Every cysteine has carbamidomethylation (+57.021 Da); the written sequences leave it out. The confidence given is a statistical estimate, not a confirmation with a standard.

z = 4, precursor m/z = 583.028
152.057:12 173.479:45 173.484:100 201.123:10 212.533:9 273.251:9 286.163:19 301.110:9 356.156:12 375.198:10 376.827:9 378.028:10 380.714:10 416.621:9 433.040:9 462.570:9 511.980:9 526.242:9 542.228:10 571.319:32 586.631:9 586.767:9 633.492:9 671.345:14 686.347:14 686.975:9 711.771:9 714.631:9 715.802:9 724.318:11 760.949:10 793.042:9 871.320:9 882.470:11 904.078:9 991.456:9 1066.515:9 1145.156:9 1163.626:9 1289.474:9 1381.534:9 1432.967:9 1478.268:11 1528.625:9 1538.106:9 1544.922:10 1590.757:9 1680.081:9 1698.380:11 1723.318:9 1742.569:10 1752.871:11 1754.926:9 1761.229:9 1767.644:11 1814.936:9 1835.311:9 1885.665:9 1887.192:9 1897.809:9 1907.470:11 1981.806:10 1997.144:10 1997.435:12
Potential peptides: {"KSEAEGSGQDGGSKEPVDPVEAR": 0.60}
Precursor neutral mass: 2328.083 Da
Matched peaks:
152.057 12 none
173.479 45 none
173.484 100 none
201.123 10 none
212.533 9 none
273.251 9 none
286.163 19 y5++
301.110 9 none
356.156 12 none
375.198 10 y3
376.827 9 none
378.028 10 none
380.714 10 none
416.621 9 none
433.040 9 none
462.570 9 none
511.980 9 none
526.242 9 none
542.228 10 none
571.319 32 y5
586.631 9 none
586.767 9 none
633.492 9 none
671.345 14 none
686.347 14 y6
686.975 9 none
711.771 9 none
714.631 9 none
715.802 9 b15-NH3++
724.318 11 b15++
760.949 10 none
793.042 9 none
871.320 9 none
882.470 11 y8
904.078 9 none
991.456 9 none
1066.515 9 none
1145.156 9 none
1163.626 9 none
1289.474 9 none
1381.534 9 none
1432.967 9 none
1478.268 11 none
1528.625 9 none
1538.106 9 none
1544.922 10 none
1590.757 9 none
1680.081 9 none
1698.380 11 none
1723.318 9 none
1742.569 10 none
1752.871 11 none
1754.926 9 none
1761.229 9 none
1767.644 11 none
1814.936 9 none
1835.311 9 none
1885.665 9 none
1887.192 9 none
1897.809 9 none
1907.470 11 none
1981.806 10 none
1997.144 10 none
1997.435 12 none

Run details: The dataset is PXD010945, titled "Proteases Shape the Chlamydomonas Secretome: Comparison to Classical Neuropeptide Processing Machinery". Species sampled: Chlamydomonas reinhardtii. Cleavage enzyme: trypsin. The instrument was Orbitrap Fusion, and the fragmentation method was HCD.